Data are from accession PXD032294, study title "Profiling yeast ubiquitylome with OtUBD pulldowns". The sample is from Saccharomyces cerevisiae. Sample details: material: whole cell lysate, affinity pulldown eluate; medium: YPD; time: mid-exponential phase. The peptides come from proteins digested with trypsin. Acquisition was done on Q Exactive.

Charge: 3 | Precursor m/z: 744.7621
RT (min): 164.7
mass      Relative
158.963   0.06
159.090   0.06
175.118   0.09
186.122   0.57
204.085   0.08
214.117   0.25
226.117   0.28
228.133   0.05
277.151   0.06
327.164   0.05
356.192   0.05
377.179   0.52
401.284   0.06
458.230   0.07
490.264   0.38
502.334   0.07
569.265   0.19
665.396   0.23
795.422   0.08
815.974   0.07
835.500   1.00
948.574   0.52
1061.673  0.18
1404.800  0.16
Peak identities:
m/z 175.118: y1 +R
m/z 401.284: y3 +II
m/z 502.334: y4 +T
m/z 665.396: y5 +Y
m/z 835.500: y7 +GL
m/z 948.574: y8 +L
m/z 1061.673: y9 +L
m/z 1404.800: y12 +TNQ
m/z 214.117: b2 +NV
m/z 377.179: b3 +Y
m/z 490.264: b4 +L
m/z 186.122: a2
m/z 226.117: internal-PQ
m/z 277.151: internal-YL
m/z 327.164: internal-PQT
m/z 356.192: internal-NQL
m/z 569.265: internal-PQTNQ
Candidate sequences:
* NVYLLPQTNQLLGLYTIIR, probability 99%
Molecular formula: C104H170N26O28
Theoretical neutral mass: 2231.2678 Da
Mass error: -1.5 ppm
Matched intensity: 91%
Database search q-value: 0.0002